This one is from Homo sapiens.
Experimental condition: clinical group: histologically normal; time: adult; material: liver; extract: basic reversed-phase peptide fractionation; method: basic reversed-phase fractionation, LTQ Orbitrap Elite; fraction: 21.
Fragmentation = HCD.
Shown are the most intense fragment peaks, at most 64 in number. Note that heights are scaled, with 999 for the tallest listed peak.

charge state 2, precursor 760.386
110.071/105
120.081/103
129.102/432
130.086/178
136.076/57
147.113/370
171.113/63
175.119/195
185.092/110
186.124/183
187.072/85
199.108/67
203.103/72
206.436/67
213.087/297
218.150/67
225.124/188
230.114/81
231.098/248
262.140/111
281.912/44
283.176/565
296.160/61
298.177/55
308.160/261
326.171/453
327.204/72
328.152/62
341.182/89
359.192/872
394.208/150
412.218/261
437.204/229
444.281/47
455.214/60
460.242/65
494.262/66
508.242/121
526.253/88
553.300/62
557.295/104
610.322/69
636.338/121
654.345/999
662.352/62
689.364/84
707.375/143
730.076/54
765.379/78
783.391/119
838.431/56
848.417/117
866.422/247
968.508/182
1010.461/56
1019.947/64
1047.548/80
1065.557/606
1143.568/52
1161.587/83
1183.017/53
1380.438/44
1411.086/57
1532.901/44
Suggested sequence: [Gln->pyro-Glu]-QLTEPGKEPPTPDK
How sure: very strong, 99%
Alternative assignments: none
Cleavages seen: 11 of 13
Protein's organism: Homo sapiens
Precursor neutral mass: 1518.757 Da
Matched peaks:
- y1-H2O, 129.102
- y1-NH3, 130.086
- y1, 147.113
- PT-CO internal, 171.113
- PD-CO internal, 185.092
- GK internal, 186.124
- PT internal, 199.108
- TE-CO internal, 203.103
- PD internal, 213.087
- b2, 225.124
- TE internal, 231.098
- y2, 262.140
- PGK internal, 283.176
- PPT internal, 296.160
- a3, 298.177
- b3-H2O, 308.160
- b3, 326.171
- TEP internal, 328.152
- y3-H2O, 341.182
- y3, 359.192
- EPGK internal, 412.218
- b4-H2O, 437.204
- b4, 455.214
- y4, 460.242
- PPTPD internal, 508.242
- y5, 557.295
- y6-H2O, 636.338
- y6, 654.345
- y7-H2O, 765.379
- y7, 783.391
- a8, 838.431
- b8-H2O, 848.417
- b8, 866.422
- y9, 968.508
- y10-H2O, 1047.548
- y10, 1065.557
- b11-H2O, 1143.568
- b11, 1161.587